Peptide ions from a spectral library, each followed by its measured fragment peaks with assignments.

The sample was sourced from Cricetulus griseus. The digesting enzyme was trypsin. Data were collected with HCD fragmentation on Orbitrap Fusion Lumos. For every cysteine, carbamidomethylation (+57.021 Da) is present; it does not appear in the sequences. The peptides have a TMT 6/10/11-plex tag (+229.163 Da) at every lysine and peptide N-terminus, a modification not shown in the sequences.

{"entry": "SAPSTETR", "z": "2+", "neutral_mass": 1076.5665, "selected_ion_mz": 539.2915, "mz": [144.0768, 158.0925, 173.1496, 175.1191, 175.1565, 178.2606, 186.1533, 188.1600, 216.1347, 230.1704, 231.0977, 232.1407, 241.1295, 248.1809, 259.1403, 268.1298, 276.1670, 289.2076, 300.0622, 301.0583, 317.2027, 319.1792, 360.2452, 370.2294, 388.2401, 397.1729, 405.2096, 415.1826, 506.2549, 517.2780, 524.2860, 530.2861, 544.3294, 554.3143, 572.3250, 593.2885, 629.3454, 630.3102, 645.3782, 646.3148, 655.3617, 673.3159, 673.3723, 690.3422, 744.3538, 758.3881, 761.3794, 774.4201, 784.4048, 802.4150, 848.4117, 859.4333, 875.4696, 879.4280, 885.4529, 901.4357, 902.4300, 903.4286, 903.4620, 905.4377, 906.4264, 919.4486, 921.4505, 923.4557], "relInt": [51, 136, 44, 470, 31, 350, 31, 43, 26, 371, 52, 51, 40, 69, 234, 31, 1000, 120, 27, 27, 355, 64, 211, 38, 566, 28, 35, 57, 32, 144, 39, 216, 45, 76, 217, 46, 67, 37, 135, 29, 165, 93, 292, 369, 53, 54, 209, 253, 85, 555, 243, 38, 49, 49, 32, 26, 45, 49, 52, 92, 48, 361, 361, 757], "annotation": ["", "y1-NH3", "", "y1", "", "", "", "", "", "intact tag", "int. TE", "", "", "", "y2-NH3", "", "y2", "a1", "", "", "b1", "", "a2", "b2-H2O", "b2", "", "y3", "int. PSTE", "y4", "", "", "parent-H2O++", "a4", "b4-H2O", "b4", "y5", "", "", "a5", "", "b5-H2O", "y6-NH3", "b5", "y6", "y7-NH3", "", "y7", "a6", "b6-H2O", "b6", "", "", "a7", "", "b7-H2O", "", "", "", "b7", "", "", "", "", ""]}
P(correct): 0.99

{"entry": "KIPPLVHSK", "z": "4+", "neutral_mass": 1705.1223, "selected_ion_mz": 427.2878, "mz": [166.0611, 167.1179, 173.1495, 175.1189, 178.2618, 183.1492, 195.1128, 211.1441, 224.8439, 225.0982, 230.1702, 237.1346, 248.1808, 280.2020, 280.2203, 287.1917, 291.6818, 294.2178, 300.6871, 301.2436, 308.1965, 329.2390, 336.7627, 350.2587, 350.7599, 359.2130, 376.2763, 377.2917, 379.2707, 385.2888, 399.2860, 407.2655, 430.3051, 432.3116, 433.3100, 433.8145, 445.2971, 447.3197, 447.8128, 463.3072, 473.2918, 490.3574, 503.8613, 504.3548, 515.2852, 515.3395, 539.8916, 543.3901, 545.3957, 546.3945, 553.8886, 559.4337, 582.3560, 587.4282, 600.3666, 669.4402, 670.4409, 672.4446, 672.5171, 699.4351, 700.5118, 853.5836, 979.7050, 1007.7011], "relInt": [17, 13, 13, 23, 33, 23, 15, 20, 24, 30, 238, 18, 132, 23, 100, 12, 69, 196, 77, 12, 42, 17, 306, 29, 1000, 19, 131, 68, 23, 45, 232, 19, 19, 18, 24, 200, 34, 13, 32, 567, 56, 230, 16, 243, 14, 12, 25, 18, 13, 25, 26, 22, 42, 132, 159, 16, 20, 13, 43, 33, 114, 14, 13, 22], "annotation": ["", "int. PP-CO", "", "", "", "int. IP-CO", "int. PP", "int. IP", "", "int. HS", "intact tag", "int. VH", "", "", "", "", "y3-H2O++", "b1++", "y3++", "", "int. IPP", "", "", "", "b2++", "", "y1", "", "", "", "b3++", "int. PPLV", "", "", "", "", "y2-H2O", "", "b4++", "y2", "", "", "", "b5++", "", "", "", "", "", "", "b6++", "a1", "y3-H2O", "b1", "y3", "", "", "", "a2", "y4", "b2", "", "a5", "b5"]}
P(correct): 0.99

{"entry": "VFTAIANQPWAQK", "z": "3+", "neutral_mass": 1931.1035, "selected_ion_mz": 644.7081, "mz": [120.0807, 125.0709, 132.0767, 159.0916, 173.1496, 178.2610, 186.0871, 209.0556, 226.0821, 230.1701, 243.1088, 248.1808, 256.1443, 258.1239, 284.1394, 297.1194, 301.2439, 314.1455, 315.6941, 329.2389, 355.1772, 359.7113, 372.7169, 376.2764, 395.1719, 409.2448, 429.7552, 451.7895, 465.7865, 476.3070, 477.3235, 486.3244, 487.3084, 504.3347, 522.3284, 533.3290, 537.8113, 539.8293, 547.3404, 548.3603, 558.3446, 559.3446, 574.3044, 575.3715, 577.3548, 587.8488, 604.3657, 620.3970, 627.4026, 630.3813, 646.4085, 648.3919, 733.4810, 761.4743, 832.5134, 858.5037, 918.5622, 930.5627, 946.5562, 963.5831, 969.5344, 1057.5879, 1074.6146, 1133.6746], "relInt": [23, 90, 39, 78, 25, 242, 64, 27, 36, 416, 33, 68, 159, 30, 145, 37, 50, 22, 35, 172, 37, 22, 27, 365, 33, 26, 50, 22, 48, 143, 55, 25, 113, 364, 52, 19, 32, 21, 43, 26, 37, 87, 32, 608, 315, 39, 43, 94, 28, 128, 31, 1000, 83, 437, 312, 480, 22, 25, 150, 57, 32, 53, 75, 19], "annotation": ["imm. F", "", "", "imm. W", "", "", "int. AN", "", "", "intact tag", "int. NQ", "", "int. PW-CO", "int. WA", "int. PW", "", "a1", "int. ANQ", "", "b1", "int. PWA", "", "y4-NH3++", "y1", "", "", "y5++", "", "", "b2", "", "y2-H2O", "y2-NH3", "y2", "", "", "", "", "", "", "y3-NH3", "b3-H2O", "", "y3", "b3", "", "", "a4", "", "b4-H2O", "", "b4", "a5", "b5", "b6", "y5", "a7", "", "b7", "", "y6-NH3", "b8-NH3", "b8", ""]}
P(correct): 0.99

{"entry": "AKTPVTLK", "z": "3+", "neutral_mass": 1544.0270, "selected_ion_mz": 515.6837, "mz": [169.1335, 173.1495, 175.1189, 178.2598, 186.1529, 222.1570, 230.1702, 248.1808, 273.2125, 301.2075, 315.7390, 329.7367, 344.2498, 358.2474, 366.2633, 371.2553, 376.2764, 380.2607, 414.7890, 464.3232, 478.3210, 489.3607, 501.0082, 504.3474, 506.8320, 509.6800, 519.8395, 528.8452, 571.3895, 585.3866, 590.4078, 594.3920, 601.3869, 602.3896, 604.3962, 605.3945, 622.9214, 658.4395, 672.4464, 673.4495, 673.9492, 685.4508, 686.9542, 689.4763, 693.9575, 694.4586, 695.9620, 759.5130, 786.5290, 873.5782, 876.5845, 887.5767, 927.6403, 955.6342, 1012.6481, 1056.6809, 1160.7532, 1161.7539, 1218.7812, 1228.7831, 1230.7856, 1232.7820, 1234.8019, 1236.7968], "relInt": [38, 43, 35, 104, 39, 37, 666, 87, 72, 132, 138, 173, 42, 93, 328, 37, 373, 354, 74, 360, 288, 203, 281, 45, 44, 74, 65, 233, 38, 99, 501, 69, 35, 70, 52, 62, 120, 180, 82, 99, 130, 52, 89, 99, 414, 805, 1000, 75, 573, 39, 38, 130, 57, 75, 41, 73, 36, 43, 36, 97, 180, 87, 156, 207], "annotation": ["", "", "", "", "", "", "intact tag", "", "a1", "b1", "", "b2++", "", "", "", "b3-H2O++", "y1", "b3++", "", "", "b5++", "y2", "", "", "", "parent-H2O+++", "b6-H2O++", "b6++", "", "b7++", "y3", "", "", "", "", "", "y7++", "", "y4-NH3", "", "", "", "", "y4", "", "", "", "b3", "y5", "", "", "y6", "a5", "b5", "", "b6", "", "", "", "", "", "", "", ""]}
P(correct): 0.99

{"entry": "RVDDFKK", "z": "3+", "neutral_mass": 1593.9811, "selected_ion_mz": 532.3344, "mz": [156.1232, 158.1362, 173.1497, 175.1190, 176.1597, 178.2621, 186.1531, 188.1597, 230.1704, 248.1810, 300.6873, 331.2184, 344.2504, 358.2015, 376.2766, 386.2721, 440.8047, 447.3129, 473.3289, 473.9500, 478.3210, 479.9590, 480.6292, 498.3192, 500.3347, 512.3241, 518.3276, 526.3290, 526.6597, 555.8326, 583.3406, 600.3671, 605.3663, 610.3620, 619.3695, 640.8701, 669.4501, 674.9045, 683.4168, 689.4172, 698.3676, 698.4221, 701.9103, 703.4144, 710.4235, 710.9217, 715.3942, 718.9341, 719.4344, 723.4742, 725.4870, 733.4426, 838.5006, 840.5132, 845.5417, 880.6018, 1052.5974, 1080.6014, 1208.6976, 1262.7087, 1263.7072, 1267.7308, 1280.7321, 1284.7565], "relInt": [79, 119, 71, 61, 75, 134, 40, 56, 636, 297, 53, 92, 122, 57, 216, 79, 455, 44, 118, 51, 43, 44, 47, 176, 538, 65, 92, 66, 590, 57, 82, 234, 132, 54, 141, 44, 168, 54, 109, 56, 113, 47, 46, 48, 212, 385, 408, 109, 1000, 184, 109, 38, 86, 46, 65, 56, 57, 50, 45, 81, 87, 96, 329, 229], "annotation": ["", "", "", "", "", "", "", "", "intact tag", "", "b3++", "", "", "b4++", "y1", "b1", "y3++", "", "", "", "", "", "", "y4++", "", "", "", "parent-H2O+++", "parent-NH3+++", "y5++", "b3-NH3", "b3", "y6++", "b6++", "", "", "", "", "", "", "b4-NH3", "", "", "", "", "", "b4", "", "", "", "", "", "", "", "", "y3", "", "", "", "", "", "", "", ""]}
P(correct): 0.99